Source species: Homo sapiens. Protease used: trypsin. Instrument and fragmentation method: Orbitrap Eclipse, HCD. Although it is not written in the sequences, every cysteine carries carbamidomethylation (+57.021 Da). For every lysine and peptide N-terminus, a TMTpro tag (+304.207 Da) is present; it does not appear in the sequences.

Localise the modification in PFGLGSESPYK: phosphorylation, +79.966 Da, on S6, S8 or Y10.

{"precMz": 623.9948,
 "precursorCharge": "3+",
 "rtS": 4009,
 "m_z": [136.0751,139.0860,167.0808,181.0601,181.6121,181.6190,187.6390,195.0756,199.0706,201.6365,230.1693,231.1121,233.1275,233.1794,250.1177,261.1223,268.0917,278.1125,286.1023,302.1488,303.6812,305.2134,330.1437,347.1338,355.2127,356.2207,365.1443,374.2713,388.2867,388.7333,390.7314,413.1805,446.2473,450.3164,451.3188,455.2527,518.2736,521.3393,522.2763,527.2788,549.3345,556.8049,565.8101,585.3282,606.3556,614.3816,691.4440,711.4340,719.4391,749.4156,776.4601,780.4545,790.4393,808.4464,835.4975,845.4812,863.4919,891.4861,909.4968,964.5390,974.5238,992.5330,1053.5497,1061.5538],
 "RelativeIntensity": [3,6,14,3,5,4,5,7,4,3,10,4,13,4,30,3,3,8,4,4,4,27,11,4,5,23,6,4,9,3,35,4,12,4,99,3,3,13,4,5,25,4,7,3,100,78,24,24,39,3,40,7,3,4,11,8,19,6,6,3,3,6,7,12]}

The modification lies on S8, hence PFGLGSES[Phospho]PYK. The ion evidence from b6 at 863.4919 and b7 at 992.5330 matches a modified S8 and not a modification on S6. A fit to y3++ at 356.2207, y2 at 614.3816 and y3 at 711.4340 is obtained with S8 and not with Y10.

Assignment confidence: high
Labelled peaks:
* 606.3556 = b3
* 451.3188 = y1
* 614.3816 = y2
* 776.4601 = b5
* 719.4391 = b4
* 390.7314 = y4-H3PO4++
* 305.2134 = cleaved tag
* 549.3345 = b2
* 711.4340 = y3
* 691.4440 = a4
* 356.2207 = y3++
* 863.4919 = b6
* 521.3393 = a2
* 233.1275 = int(PY-CO)
* 1061.5538 = b8-H3PO4
* 835.4975 = a6
* 845.4812 = b6-H2O
* 1053.5497 = y7-H3PO4
* 780.4545 = y4-H3PO4
* 909.4968 = y5-H3PO4
* 992.5330 = b7
* 527.2788 = y7-H3PO4++
* 374.2713 = a1
* 974.5238 = b7-H2O
* 136.0751 = Y immonium
* 261.1223 = int(PY)
* 455.2527 = y5-H3PO4++
* 964.5390 = a7